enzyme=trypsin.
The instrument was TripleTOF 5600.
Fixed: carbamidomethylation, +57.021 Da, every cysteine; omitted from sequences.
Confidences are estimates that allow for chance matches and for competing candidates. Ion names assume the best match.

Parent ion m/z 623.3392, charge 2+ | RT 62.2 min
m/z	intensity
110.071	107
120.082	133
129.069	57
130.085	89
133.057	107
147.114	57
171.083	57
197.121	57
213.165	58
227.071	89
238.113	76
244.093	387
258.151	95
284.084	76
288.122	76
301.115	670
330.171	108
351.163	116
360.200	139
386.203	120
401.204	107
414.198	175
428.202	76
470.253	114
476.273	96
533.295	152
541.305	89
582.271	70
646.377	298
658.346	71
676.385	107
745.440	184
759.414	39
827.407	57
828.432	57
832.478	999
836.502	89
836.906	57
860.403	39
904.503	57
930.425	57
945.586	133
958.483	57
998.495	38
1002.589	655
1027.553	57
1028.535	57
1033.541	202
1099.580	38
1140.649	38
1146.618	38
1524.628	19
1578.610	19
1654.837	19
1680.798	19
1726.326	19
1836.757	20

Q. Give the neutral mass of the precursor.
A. Take the m/z, subtract 1.00728, multiply what remains by 2, and you get 1244.664 Da.

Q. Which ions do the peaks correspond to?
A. 147.11 [y1 +K], 533.30 [y5], 646.38 [y6 +L], 745.44 [y7 +V], 832.48 [y8 +S], 1002.59 [y10 +GI], 244.09 [b2 +DQ], 301.12 [b3 +G], 414.20 [b4 +I], 130.09 [y1-NH3], 284.08 [b3-NH3], 386.20 [a4], 288.12 [int. TDA], 401.20 [int. LTDA]

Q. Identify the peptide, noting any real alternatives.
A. DQGISVLTDAVK, probability 99%

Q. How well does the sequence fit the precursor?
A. Referenced to the computed m/z of 623.3379, the error is +2.1 ppm.

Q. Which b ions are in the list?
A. b2, b3 and b4.

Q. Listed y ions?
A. y1, y5, y6, y7, y8 and y10.